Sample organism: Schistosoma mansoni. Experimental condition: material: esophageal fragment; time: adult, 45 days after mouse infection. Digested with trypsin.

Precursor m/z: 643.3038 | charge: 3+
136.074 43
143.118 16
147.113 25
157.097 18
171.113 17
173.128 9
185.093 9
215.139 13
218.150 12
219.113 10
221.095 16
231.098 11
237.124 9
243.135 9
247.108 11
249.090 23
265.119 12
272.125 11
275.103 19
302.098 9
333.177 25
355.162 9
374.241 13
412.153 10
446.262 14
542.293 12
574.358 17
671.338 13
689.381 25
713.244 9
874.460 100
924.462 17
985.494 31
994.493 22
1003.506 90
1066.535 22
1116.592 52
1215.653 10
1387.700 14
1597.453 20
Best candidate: M(ox)TYEGDVLEGQDKIGEK (near certain, 99%)
Calculated monoisotopic mass: 1926.8881 Da
Intensity explained: 75%
Backbone bonds with an ion: 12 of 16
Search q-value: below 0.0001
Neutral mass: 1926.890 Da
Residues whose order the peaks leave open: M1-T2, G5-D6, G10-Q11, G15-E16
Interpreted peaks: 136.074: immonium Y, 143.118: IG-CO internal, 147.113: y_1, 171.113: IG internal, 185.093: b_2-CH4SO, 215.139: LE-CO internal, 221.095: a_2, 237.124: TY-CO internal, 243.135: LE internal, 247.108: TY-H2O internal, 249.090: b_2, 265.119: TY internal, 272.125: GDV internal, 302.098: EGD internal, 333.177: y_3, 412.153: b_3, 446.262: y_4, 574.358: y_5, 689.381: y_6, 713.244: b_6, 874.460: y_8, 985.494: y_9-H2O, 1003.506: y_9, 1116.592: y_10, 1215.653: y_11, 1387.700: y_13